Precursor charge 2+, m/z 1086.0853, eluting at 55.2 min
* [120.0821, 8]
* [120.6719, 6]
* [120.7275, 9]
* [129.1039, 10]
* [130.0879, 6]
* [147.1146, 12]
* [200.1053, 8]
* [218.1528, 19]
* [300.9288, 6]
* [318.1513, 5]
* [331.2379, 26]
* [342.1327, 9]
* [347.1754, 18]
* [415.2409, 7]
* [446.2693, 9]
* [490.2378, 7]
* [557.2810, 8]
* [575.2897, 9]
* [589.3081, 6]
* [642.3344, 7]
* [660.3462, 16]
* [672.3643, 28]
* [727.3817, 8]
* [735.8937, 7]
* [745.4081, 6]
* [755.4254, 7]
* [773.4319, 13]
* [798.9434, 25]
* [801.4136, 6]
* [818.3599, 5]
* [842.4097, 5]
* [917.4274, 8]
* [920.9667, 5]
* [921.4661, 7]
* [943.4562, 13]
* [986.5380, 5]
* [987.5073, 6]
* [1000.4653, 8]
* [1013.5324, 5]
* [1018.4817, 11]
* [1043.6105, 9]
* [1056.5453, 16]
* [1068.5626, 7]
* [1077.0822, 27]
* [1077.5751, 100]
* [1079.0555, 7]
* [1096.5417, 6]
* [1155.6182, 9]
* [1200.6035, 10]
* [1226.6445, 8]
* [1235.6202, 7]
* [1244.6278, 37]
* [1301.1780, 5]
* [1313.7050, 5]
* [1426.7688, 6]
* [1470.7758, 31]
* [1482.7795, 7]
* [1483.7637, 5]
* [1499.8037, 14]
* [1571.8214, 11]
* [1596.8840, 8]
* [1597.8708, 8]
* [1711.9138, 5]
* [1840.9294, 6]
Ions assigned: 120.08 imm. F, 129.10 y1-H2O, 130.09 y1-NH3, 147.11 y1, 200.11 b2, 218.15 y2, 331.24 y3, 342.13 int(PED), 347.18 b3, 446.27 y4, 557.28 b5-H2O, 575.29 b5, 672.36 y6, 727.38 b7-H2O, 798.94 y15++, 801.41 y7, 920.97 b17++, 921.47 b17++ 13C, 986.54 y18++, 1013.53 y19-NH3++, 1077.08 p-H2O++, 1077.58 p-NH3++, 1200.60 y11, 1426.77 y13, 1482.78 b14-NH3, 1499.80 b14, 1596.88 y15, 1711.91 y16, 1840.93 b17
Interpretation: QAFIDGILLGRGEEPEDIAK
Chance of being right: 99%
Alternative assignments: none in contention
Monoisotopic mass: 2170.1270 Da; Intensity explained: 56%; Backbone bonds with an ion: 12 of 19; Measured neutral mass: 2170.156 Da

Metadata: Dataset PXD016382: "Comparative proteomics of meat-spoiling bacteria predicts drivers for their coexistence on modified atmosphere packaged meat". Enzyme: trypsin. MS2 spectra: HCD, acquired on Q Exactive HF-X.